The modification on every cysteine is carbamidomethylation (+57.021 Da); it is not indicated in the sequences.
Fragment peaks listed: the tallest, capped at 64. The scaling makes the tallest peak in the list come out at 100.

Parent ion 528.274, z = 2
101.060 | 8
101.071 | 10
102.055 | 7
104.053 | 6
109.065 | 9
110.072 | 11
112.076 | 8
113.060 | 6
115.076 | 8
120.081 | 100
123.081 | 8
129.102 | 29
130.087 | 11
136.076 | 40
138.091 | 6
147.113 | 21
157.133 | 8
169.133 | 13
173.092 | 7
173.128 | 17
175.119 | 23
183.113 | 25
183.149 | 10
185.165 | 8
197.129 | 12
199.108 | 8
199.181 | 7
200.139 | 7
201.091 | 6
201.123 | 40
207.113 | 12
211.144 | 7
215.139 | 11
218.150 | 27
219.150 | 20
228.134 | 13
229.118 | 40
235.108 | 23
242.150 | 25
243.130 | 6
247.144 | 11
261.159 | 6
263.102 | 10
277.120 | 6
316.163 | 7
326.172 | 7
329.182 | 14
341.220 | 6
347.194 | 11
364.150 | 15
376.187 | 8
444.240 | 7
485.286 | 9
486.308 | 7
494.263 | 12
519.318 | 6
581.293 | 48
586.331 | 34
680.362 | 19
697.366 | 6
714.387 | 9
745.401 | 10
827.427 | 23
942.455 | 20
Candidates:
1. IDFVSFEAK (99%)
Modifications: none | Formula: C50H74N10O15 | Intensity explained: 55% | Backbone bonds with an ion: 8 of 8 | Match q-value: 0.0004 | Order taken from the database: none
Peak identities: 102.055 -> E immonium, 120.081 -> F immonium, 129.102 -> y1-H2O, 130.087 -> y1-NH3, 147.113 -> y1, 200.139 -> y2-H2O, 201.123 -> a2, 207.113 -> internal SF-CO, 218.150 -> y2, 219.150 -> internal FV-CO, 229.118 -> b2, 235.108 -> internal SF, 247.144 -> internal FV, 263.102 -> internal DF, 277.120 -> internal FE, 329.182 -> y3-H2O, 347.194 -> y3, 364.150 -> internal SFE, 376.187 -> b3, 494.263 -> y4, 581.293 -> y5, 680.362 -> y6, 827.427 -> y7, 942.455 -> y8

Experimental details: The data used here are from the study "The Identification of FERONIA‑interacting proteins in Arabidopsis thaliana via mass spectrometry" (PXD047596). The origin of the sample is Arabidopsis thaliana. Immunoprecipitated proteins on beads denatured in GdmCl, filter-aided trypsin digestion, C18 StageTip desalting; nanoLC C18 90 min gradient, Orbitrap data-dependent top-20 HCD MS/MS. The protease used was trypsin. Spectra were acquired by HCD fragmentation; the instrument was Q Exactive HF-X.